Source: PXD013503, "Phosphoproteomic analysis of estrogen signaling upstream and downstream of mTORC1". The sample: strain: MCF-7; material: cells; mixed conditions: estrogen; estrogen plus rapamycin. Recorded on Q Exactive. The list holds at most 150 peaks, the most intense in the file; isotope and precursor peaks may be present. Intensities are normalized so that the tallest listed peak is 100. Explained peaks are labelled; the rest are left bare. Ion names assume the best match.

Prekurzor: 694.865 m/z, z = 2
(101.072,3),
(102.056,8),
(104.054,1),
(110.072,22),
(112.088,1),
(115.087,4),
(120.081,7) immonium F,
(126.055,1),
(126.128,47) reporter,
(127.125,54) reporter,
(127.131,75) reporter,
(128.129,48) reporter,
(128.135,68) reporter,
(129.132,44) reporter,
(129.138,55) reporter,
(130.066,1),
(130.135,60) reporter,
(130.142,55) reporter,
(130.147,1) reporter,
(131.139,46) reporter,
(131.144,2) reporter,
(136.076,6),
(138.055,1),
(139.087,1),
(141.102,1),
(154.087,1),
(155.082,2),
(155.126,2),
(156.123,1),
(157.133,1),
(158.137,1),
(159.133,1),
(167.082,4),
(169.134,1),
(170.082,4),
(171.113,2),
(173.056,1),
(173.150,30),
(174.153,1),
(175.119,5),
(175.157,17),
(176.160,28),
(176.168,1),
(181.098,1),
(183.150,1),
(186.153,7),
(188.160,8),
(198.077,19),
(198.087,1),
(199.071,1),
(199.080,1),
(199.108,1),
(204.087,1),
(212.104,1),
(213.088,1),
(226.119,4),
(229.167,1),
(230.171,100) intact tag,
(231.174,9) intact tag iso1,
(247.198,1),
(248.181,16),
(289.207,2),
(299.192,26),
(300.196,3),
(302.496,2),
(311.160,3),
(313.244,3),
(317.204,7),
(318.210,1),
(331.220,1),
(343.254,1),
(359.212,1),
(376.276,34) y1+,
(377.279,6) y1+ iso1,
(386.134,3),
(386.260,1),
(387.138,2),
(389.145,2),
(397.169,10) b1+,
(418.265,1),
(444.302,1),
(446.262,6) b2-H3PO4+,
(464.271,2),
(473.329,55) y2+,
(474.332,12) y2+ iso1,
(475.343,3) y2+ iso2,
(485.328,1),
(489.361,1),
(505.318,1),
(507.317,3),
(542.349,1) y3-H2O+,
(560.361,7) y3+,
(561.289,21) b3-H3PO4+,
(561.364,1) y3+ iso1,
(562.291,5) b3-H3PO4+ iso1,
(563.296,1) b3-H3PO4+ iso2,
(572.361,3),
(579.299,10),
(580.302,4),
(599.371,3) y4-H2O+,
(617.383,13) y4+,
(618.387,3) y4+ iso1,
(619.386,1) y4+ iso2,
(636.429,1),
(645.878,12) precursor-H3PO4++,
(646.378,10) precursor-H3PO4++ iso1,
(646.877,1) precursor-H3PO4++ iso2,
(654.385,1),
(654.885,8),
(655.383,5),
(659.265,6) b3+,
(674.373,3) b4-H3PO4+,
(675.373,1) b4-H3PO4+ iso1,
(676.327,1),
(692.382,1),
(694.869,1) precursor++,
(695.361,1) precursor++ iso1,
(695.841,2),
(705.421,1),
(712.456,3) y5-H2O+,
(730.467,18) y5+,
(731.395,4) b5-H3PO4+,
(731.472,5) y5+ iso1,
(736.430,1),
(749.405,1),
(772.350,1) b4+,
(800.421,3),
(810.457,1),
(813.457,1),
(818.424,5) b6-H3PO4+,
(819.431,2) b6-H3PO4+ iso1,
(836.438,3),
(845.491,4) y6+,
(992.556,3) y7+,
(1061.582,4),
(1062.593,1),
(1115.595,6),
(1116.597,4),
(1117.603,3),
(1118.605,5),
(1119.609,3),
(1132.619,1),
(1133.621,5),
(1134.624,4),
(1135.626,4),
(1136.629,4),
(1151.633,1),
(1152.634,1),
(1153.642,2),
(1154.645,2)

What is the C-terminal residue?
Lysine, symbol K.

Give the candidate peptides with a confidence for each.
(tmt)-S(ph)FDLGSPK(tmt)
Est. probability: 99%

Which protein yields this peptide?
Kalirin (KALRN, O60229), residues 1799 to 1806.

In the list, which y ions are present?
y1, y2, y3, y4, y5, y6 and y7.

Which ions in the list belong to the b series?
b1, b3 and b4.